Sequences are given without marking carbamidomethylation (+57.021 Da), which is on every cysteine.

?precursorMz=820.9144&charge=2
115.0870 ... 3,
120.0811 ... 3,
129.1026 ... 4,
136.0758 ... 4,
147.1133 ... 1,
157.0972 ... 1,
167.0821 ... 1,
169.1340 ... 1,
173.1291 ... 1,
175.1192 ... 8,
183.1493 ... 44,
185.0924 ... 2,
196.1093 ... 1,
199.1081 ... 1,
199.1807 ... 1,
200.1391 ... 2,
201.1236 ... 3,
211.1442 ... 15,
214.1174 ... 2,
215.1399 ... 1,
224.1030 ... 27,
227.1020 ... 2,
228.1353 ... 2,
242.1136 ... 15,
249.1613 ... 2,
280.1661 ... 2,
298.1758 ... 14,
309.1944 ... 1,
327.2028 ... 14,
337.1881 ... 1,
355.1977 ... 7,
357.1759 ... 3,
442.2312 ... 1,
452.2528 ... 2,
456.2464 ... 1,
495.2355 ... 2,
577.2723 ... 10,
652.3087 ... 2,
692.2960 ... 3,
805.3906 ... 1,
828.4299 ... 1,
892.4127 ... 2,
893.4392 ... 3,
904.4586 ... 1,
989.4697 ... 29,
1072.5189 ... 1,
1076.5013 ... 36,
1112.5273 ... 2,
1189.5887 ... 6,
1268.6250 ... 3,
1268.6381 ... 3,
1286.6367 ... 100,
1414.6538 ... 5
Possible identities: {"GSPIPISPSIDTWDR": "99%"}
Mods: none
Theoretical neutral mass: 1639.8206 Da
Share of listed intensity explained: 87%
Bond coverage: 10 of 14
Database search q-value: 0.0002
Observed mass: 1639.814 Da
Residues whose order the peaks leave open: G1-P3, T12-D14
Peak annotations: 157.0972 = SP-CO internal | 167.0821 = SP-H2O internal | 173.1291 = IS-CO internal | 175.1192 = y1 | 183.1493 = PI-CO internal | 185.0924 = SP internal | 201.1236 = IS internal | 211.1442 = PI internal | 214.1174 = a3 | 224.1030 = b3-H2O | 242.1136 = b3 | 280.1661 = SPI-H2O internal | 298.1758 = SPI internal | 327.2028 = a4 | 337.1881 = b4-H2O | 355.1977 = b4 | 452.2528 = b5 | 495.2355 = y8²⁺ | 577.2723 = y4 | 692.2960 = y5 | 805.3906 = y6 | 892.4127 = y7 | 989.4697 = y8 | 1076.5013 = y9 | 1189.5887 = y10 | 1268.6250 = y11-H2O | 1286.6367 = y11

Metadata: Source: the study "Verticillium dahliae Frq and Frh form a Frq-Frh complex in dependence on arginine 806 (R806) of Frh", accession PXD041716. The biological material was derived from Verticillium dahliae JR2. The sample: strain: JR2; material: mycelium; medium: simulated xylem medium; time: 2 days; extract: GFP pull-down eluate. Proteins were digested with trypsin. For these measurements the instrument was Q Exactive HF. The software merged each recognised isotope cluster into one peak at charge 1.